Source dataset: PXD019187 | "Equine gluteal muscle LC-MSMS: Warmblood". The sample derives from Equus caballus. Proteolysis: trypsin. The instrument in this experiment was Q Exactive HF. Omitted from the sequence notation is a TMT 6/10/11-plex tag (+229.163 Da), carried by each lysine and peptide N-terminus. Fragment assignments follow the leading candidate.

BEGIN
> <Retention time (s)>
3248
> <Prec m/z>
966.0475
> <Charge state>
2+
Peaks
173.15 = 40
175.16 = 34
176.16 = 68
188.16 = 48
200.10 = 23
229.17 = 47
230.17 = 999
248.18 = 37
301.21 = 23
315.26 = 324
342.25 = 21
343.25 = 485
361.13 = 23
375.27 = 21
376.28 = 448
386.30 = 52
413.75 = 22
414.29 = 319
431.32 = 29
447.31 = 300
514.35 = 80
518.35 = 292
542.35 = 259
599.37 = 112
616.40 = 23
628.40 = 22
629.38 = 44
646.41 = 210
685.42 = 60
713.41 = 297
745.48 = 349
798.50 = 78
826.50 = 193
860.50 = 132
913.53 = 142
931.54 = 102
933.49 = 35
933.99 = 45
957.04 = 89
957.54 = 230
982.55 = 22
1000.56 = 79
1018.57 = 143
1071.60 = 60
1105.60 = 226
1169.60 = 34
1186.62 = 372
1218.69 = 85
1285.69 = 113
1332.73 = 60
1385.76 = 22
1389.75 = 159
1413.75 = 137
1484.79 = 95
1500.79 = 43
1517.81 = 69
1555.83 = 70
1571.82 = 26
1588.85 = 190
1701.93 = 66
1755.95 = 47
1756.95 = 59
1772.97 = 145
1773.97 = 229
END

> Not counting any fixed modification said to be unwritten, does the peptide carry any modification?
None.

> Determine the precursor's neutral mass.
1930.080 Da, calculated as (m/z − 1.00728) × 2.

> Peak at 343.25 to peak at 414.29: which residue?
Subtraction gives 71.04, which matches the residue mass of alanine (A) (71.04).

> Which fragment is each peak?
376.28 (y1), 447.31 (y2), 518.35 (y3), 646.41 (y4), 745.48 (y5), 860.50 (y6), 931.54 (y7), 1018.57 (y8), 1105.60 (y9), 1218.69 (y10), 1332.73 (y11), 1389.75 (y12), 1517.81 (y13), 1588.85 (y14), 343.25 (b1), 414.29 (b2), 542.35 (b3), 599.37 (b4), 713.41 (b5), 826.50 (b6), 913.53 (b7), 1000.56 (b8), 1071.60 (b9), 1186.62 (b10), 1285.69 (b11), 1413.75 (b12), 1484.79 (b13), 1555.83 (b14), 628.40 (y4-H2O), 629.38 (y4-NH3), 1500.79 (y13-NH3), 1571.82 (y14-NH3), 982.55 (b8-H2O), 1169.60 (b10-NH3), 315.26 (a1), 386.30 (a2), 514.35 (a3), 685.42 (a5), 798.50 (a6), 1385.76 (a12), 957.04 (precursor-H2O++), 957.54 (precursor-NH3++), 200.10 (int(AQ)), 361.13 (int(SSAD)), 230.17 (intact tag)

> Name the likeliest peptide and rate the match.
IAQGNLSSADVQAAK [confident, 99%]

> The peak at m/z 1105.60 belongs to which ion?
The peak at m/z 1105.60 is y9: the last 9 residues (SSADVQAAK), charge 1+.

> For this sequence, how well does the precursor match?
Theoretical m/z = 966.0517, thus error = -4.4 ppm.

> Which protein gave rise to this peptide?
Ubiquinol-cytochrome c reductase core protein 2 (UQCRC2, A0A3Q2HD59), residues 361 to 375; number of other genes with the same peptide: 1.

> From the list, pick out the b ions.
b1, b2, b3, b4, b5, b6, b7, b8, b9, b10, b11, b12, b13 and b14.